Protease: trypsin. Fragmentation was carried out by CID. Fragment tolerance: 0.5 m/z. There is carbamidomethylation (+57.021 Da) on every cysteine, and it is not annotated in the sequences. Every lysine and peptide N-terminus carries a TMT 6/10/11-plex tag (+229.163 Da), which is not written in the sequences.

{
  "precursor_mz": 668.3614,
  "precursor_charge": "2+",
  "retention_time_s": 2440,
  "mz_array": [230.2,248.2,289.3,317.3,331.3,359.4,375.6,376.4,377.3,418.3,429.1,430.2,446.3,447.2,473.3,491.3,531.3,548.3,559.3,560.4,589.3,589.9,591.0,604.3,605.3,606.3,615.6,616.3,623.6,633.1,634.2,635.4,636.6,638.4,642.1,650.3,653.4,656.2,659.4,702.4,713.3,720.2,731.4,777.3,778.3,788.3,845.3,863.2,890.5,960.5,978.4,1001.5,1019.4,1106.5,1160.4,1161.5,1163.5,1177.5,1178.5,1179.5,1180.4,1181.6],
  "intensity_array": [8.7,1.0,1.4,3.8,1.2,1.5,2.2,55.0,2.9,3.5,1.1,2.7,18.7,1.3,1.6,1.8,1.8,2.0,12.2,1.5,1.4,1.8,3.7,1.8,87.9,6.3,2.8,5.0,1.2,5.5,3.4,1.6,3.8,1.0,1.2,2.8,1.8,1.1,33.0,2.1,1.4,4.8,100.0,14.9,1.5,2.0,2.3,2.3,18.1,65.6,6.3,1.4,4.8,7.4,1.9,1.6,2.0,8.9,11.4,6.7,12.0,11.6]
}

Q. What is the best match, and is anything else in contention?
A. SELGDGGDK
Estimated probability: 0.99

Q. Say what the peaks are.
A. [(317.3, "b1"), (376.4, "y1"), (377.3, "y1 13C"), (418.3, "a2"), (446.3, "b2"), (447.2, "b2 13C"), (491.3, "y2"), (548.3, "y3"), (559.3, "b3"), (560.4, "b3 13C"), (605.3, "y4"), (606.3, "y4 13C"), (616.3, "b4"), (659.4, "precursor-H2O^2"), (702.4, "y5-H2O"), (720.2, "y5"), (731.4, "b5"), (777.3, "y6"), (778.3, "y6 13C"), (845.3, "b7"), (890.5, "y7"), (960.5, "b8"), (1019.4, "y8")]

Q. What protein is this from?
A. YLP motif-containing protein 1 (Ylpm1, D3YWX2), residues 1166 to 1174.

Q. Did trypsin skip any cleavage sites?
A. No, none.

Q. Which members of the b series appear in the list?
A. b1, b2, b3, b4, b5, b7 and b8.